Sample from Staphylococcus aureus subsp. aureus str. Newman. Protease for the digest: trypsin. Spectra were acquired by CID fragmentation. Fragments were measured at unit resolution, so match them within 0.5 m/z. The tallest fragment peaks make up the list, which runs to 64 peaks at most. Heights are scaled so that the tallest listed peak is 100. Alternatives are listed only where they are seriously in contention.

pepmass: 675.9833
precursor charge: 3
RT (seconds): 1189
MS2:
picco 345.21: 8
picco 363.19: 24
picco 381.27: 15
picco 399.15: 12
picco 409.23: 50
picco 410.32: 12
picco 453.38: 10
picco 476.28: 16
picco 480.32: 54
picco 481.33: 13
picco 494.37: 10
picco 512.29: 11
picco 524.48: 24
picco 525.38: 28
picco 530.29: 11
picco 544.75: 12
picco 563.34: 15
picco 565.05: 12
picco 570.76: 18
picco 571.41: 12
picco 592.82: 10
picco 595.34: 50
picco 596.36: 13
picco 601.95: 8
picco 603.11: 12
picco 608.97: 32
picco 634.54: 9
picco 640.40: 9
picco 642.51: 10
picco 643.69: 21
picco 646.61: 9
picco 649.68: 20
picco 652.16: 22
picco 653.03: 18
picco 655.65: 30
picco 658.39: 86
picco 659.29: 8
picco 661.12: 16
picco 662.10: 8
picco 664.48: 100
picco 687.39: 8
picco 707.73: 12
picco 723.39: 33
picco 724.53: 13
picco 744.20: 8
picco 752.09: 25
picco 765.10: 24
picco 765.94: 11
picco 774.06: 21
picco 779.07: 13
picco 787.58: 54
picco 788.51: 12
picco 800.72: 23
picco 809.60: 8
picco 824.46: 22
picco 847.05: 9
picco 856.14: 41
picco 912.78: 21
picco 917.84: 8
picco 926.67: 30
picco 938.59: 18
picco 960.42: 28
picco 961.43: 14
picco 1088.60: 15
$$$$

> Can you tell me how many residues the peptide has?
18 residues.

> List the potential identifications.
  TTIHAYTGDQNTQDAPHR, 99%

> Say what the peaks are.
787.58 (y14²⁺), 480.32 (y4), 595.34 (y5), 409.23 (y3), 856.14 (y15²⁺), 723.39 (y6), 608.97 (y16³⁺), 926.67 (b17²⁺), 960.42 (b9), 752.09 (y13²⁺), 824.46 (y7), 774.06 (b14²⁺), 938.59 (y8), 1088.60 (b10), 961.43 (b9 iso1), 724.53 (y6 iso1), 596.36 (y5 iso1), 481.33 (y4 iso1), 544.75 (b10²⁺), 410.32 (y3 iso1), 453.38 (b4), 809.60 (b15²⁺), 601.95 (b11²⁺), 687.39 (b6)

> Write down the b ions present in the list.
b4, b6, b9, b10, b11, b14, b15 and b17.

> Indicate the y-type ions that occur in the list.
y3, y4, y5, y6, y7, y8, y13, y14, y15 and y16.

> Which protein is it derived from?
Glyceraldehyde-3-phosphate dehydrogenase (gapA, P0A038), residues 175 to 192 (other genes whose proteins hold it: 11).